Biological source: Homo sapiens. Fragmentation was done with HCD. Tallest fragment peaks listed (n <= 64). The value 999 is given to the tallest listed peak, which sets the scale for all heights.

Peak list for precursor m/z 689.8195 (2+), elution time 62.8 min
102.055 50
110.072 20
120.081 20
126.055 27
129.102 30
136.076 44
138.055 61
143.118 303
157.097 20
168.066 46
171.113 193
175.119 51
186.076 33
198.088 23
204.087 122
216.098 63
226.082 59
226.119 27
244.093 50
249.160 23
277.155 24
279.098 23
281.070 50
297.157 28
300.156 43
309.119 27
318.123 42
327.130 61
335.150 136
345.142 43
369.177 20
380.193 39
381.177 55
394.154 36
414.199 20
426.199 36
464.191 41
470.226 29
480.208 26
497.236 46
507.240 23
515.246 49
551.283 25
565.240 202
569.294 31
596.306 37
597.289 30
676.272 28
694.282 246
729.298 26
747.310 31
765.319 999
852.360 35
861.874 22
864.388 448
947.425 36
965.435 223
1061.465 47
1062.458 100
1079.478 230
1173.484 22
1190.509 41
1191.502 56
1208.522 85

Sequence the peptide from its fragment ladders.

The uncharged mass of the precursor at m/z 689.8195 (2+) is 1377.624 Da.

y ladder, read from the C-terminal end, beginning with water plus a proton (19.018):
y1 175.119: +156.101 = R
y2 335.150: +160.031 = C(+57.02)
y3 464.191: +129.041 = E
y4 565.240: +101.049 = T
y5 694.282: +129.042 = E
y6 765.319: +71.037 = A
y7 864.388: +99.069 = V
y8 965.435: +101.047 = T
y9 1079.478: +114.043 = N
y10 1208.522: +129.044 = E
Whole peptide (MH+) minus the last y ion: 170.11 = a gap, perhaps A + V, or G + L/I

The b series goes from the N-terminus, and its starting value is a proton (1.007):
b2 171.113: +170.106 = a gap, perhaps A + V, or G + L/I
b3 300.156: +129.043 = E
b4 414.199: +114.043 = N
b5 515.246: +101.047 = T

Reading, N- to C-terminus: (170.106 Da)ENTVAETEC[Carbamidomethyl]R (unresolved stretches are given as masses).

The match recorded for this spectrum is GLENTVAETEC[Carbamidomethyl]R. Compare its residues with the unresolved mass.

- GL: calculated 170.106, observed 170.106
Whole peptide: calculated 1377.619 Da, measured 1377.624.

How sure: 99%
Ion assignments: 765.319 (y6), 864.388 (y7), 143.118 (a2), 694.282 (y5), 1079.478 (y9), 965.435 (y8), 565.240 (y4), 171.113 (b2), 335.150 (y2), 1062.458 (y9-NH3), 1208.522 (y10), 216.098 (int NT), 327.130 (int ENT-H2O), 226.082 (int EN-H2O), 1191.502 (y10-NH3), 175.119 (y1), 102.055 (imm. E), 244.093 (int EN), 515.246 (b5), 1061.465 (y9-H2O), 497.236 (b5-H2O), 345.142 (int ENT), 300.156 (b3), 318.123 (y2-NH3), 464.191 (y3), 1190.509 (y10-H2O), 596.306 (b6-H2O), 947.425 (y8-H2O), 747.310 (y6-H2O), 597.289 (b6-NH3), 676.272 (y5-H2O), 198.088 (int NT-H2O), 414.199 (b4)